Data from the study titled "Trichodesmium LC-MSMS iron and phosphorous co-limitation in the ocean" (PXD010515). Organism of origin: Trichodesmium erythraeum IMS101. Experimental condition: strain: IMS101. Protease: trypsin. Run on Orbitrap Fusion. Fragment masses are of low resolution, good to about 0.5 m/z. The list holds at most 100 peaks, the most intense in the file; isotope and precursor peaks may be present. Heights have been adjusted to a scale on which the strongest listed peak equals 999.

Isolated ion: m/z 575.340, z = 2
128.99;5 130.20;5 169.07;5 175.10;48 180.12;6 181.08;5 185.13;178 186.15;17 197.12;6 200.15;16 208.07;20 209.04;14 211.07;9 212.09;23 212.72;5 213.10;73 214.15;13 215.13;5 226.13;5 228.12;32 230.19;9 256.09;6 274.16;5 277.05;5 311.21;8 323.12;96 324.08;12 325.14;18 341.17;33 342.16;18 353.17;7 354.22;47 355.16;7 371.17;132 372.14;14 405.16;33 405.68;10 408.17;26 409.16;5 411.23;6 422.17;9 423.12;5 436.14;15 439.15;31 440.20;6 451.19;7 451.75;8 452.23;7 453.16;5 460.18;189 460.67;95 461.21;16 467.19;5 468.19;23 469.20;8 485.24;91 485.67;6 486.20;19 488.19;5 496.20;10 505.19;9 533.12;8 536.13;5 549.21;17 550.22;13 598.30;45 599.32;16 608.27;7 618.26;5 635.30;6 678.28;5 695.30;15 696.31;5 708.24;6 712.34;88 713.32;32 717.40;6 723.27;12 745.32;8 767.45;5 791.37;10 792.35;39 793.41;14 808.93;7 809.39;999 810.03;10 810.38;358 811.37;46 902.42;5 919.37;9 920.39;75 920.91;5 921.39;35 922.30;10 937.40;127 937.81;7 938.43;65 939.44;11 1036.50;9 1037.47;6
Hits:
1) LVQPNLNPVR [99%]
Mods: none
Theoretical neutral mass: 1148.6666 Da
Share of listed intensity explained: 60%
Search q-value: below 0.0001
Protein match: Photosystem antenna protein-like (Tery_2483, Q111Y3)
Residues: 204-213
Organism: Trichodesmium erythraeum
Measured neutral mass: 1148.665 Da
Stretches of unproven order: L1-V2, P8-V9
Annotated peaks:
809.39: y7
185.13: a2
371.17: y3
937.40: y8
323.12: b3-H2O
485.24: y4
712.34: y6
920.39: y8-NH3
213.10: b2
175.10: y1
354.22: y3-NH3
598.30: y5
792.35: y7-NH3
405.16: y7++
341.17: b3
713.32: y6 M+1
468.19: y4-NH3
599.32: y5 M+1
372.14: y3 M+1
793.41: y7-NH3 M+1
469.20: y4-NH3 M+1
355.16: y3-NH3 M+1